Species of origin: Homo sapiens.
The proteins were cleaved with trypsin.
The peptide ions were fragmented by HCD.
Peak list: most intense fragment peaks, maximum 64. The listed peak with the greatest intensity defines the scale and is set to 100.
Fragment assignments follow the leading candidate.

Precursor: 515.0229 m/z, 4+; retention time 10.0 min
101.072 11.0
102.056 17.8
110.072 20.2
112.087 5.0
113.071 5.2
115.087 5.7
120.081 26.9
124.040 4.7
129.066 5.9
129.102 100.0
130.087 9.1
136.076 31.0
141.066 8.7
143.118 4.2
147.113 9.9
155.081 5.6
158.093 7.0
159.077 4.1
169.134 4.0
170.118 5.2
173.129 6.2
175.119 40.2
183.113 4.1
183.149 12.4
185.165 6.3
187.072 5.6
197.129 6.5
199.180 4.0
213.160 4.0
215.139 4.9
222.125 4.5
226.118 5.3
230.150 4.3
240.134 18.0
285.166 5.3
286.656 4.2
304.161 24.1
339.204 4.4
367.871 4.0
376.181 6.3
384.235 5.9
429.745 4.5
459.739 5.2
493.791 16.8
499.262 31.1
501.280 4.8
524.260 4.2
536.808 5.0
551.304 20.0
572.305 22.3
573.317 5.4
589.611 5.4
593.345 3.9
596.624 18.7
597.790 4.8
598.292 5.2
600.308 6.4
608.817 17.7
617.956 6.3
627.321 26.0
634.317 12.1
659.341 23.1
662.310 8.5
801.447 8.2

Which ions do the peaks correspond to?
mz,ion
175.12,y1+
304.16,y2+
429.75,y7++
493.79,y8++
551.30,y9++
367.87,y9+++
608.82,y10++
659.34,y11++
285.17,b2+
384.24,b3+
499.26,b4+
627.32,b5+
600.31,b10++
158.09,y1-NH3+
101.07,imm Q
102.06,imm E
112.09,imm R-NH3

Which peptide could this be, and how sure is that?
RQVDQLTN[Deamidated]DKARVEVER
Estimated probability: 99%

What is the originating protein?
Vimentin (VIM, P08670), residues 159 to 175.

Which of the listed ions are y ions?
y1, y2, y7, y8, y9, y10 and y11.

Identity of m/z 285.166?
m/z 285.166 is due to b2+, that is, the first 2 residues (RQ), charge 1+.

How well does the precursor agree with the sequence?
-1.8 ppm, based on a calculated m/z of 515.0238.